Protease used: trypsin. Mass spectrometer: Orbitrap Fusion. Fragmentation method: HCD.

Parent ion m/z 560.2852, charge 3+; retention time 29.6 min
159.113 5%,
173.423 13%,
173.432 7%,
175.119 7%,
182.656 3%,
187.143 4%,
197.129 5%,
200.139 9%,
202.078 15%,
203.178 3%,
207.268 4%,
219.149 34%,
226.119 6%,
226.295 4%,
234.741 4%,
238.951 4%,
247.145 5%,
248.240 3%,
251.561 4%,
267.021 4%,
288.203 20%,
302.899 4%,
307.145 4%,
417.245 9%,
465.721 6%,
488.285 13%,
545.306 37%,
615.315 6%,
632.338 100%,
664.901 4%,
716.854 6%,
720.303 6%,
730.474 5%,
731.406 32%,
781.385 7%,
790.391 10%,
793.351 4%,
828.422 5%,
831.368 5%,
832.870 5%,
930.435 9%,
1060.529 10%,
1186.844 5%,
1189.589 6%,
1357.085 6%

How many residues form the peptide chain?
Length: 16 residues.

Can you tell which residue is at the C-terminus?
Arginine, R.

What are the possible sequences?
VFDKEGNGTVSGAELR
Assignment confidence: 99%

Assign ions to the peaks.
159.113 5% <unassigned>,
173.423 13% <unassigned>,
173.432 7% <unassigned>,
175.119 7% <y1>,
182.656 3% <unassigned>,
187.143 4% <unassigned>,
197.129 5% <unassigned>,
200.139 9% <unassigned>,
202.078 15% <unassigned>,
203.178 3% <unassigned>,
207.268 4% <unassigned>,
219.149 34% <a2>,
226.119 6% <unassigned>,
226.295 4% <unassigned>,
234.741 4% <unassigned>,
238.951 4% <unassigned>,
247.145 5% <b2>,
248.240 3% <unassigned>,
251.561 4% <unassigned>,
267.021 4% <unassigned>,
288.203 20% <y2>,
302.899 4% <unassigned>,
307.145 4% <unassigned>,
417.245 9% <y3>,
465.721 6% <b9-H2O²⁺>,
488.285 13% <y4>,
545.306 37% <y5>,
615.315 6% <y6-NH3>,
632.338 100% <y6>,
664.901 4% <unassigned>,
716.854 6% <y14²⁺>,
720.303 6% <unassigned>,
730.474 5% <unassigned>,
731.406 32% <y7>,
781.385 7% <y15-H2O²⁺>,
790.391 10% <y15²⁺>,
793.351 4% <unassigned>,
828.422 5% <unassigned>,
831.368 5% <unassigned>,
832.870 5% <unassigned>,
930.435 9% <b9-H2O>,
1060.529 10% <unassigned>,
1186.844 5% <unassigned>,
1189.589 6% <y12>,
1357.085 6% <unassigned>

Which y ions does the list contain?
y1, y2, y3, y4, y5, y6, y7, y12, y14 and y15.

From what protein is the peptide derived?
Myosin light chain 3, skeletal muscle isoform (LOC106575818, B5DGT2, Salmo salar), residues 105 to 120; it is shared, with other genes numbering 1.

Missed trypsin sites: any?
1, after K4.